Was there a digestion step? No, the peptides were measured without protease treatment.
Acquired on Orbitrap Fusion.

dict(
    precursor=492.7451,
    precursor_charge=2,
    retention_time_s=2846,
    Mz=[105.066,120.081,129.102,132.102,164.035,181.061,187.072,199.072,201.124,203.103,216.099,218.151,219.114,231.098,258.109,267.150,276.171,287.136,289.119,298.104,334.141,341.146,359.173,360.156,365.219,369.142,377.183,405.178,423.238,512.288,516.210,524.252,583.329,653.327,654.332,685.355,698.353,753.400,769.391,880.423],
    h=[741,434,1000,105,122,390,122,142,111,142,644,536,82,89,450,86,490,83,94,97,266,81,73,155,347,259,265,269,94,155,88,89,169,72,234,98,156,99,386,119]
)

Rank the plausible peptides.
* SQADAFFKA, probability 0.99

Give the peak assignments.
120.081 = imm F | 199.072 = b2-17 | 201.124 = y2-17 | 216.099 = b2 | 218.151 = y2 | 258.109 = internal-ADA | 287.136 = b3 | 334.141 = internal-DAF | 365.219 = y3 | 405.178 = internal-ADAF | 423.238 = internal-FFK | 512.288 = y4 | 583.329 = y5 | 698.353 = y6 | 769.391 = y7 | 880.423 = y8-17

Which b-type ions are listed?
b2 and b3.

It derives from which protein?
VPS35 endosomal protein-sorting factor-like (VPS35L, Q7Z3J2), residues 739 to 747.

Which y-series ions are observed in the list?
y2, y3, y4, y5, y6 and y7.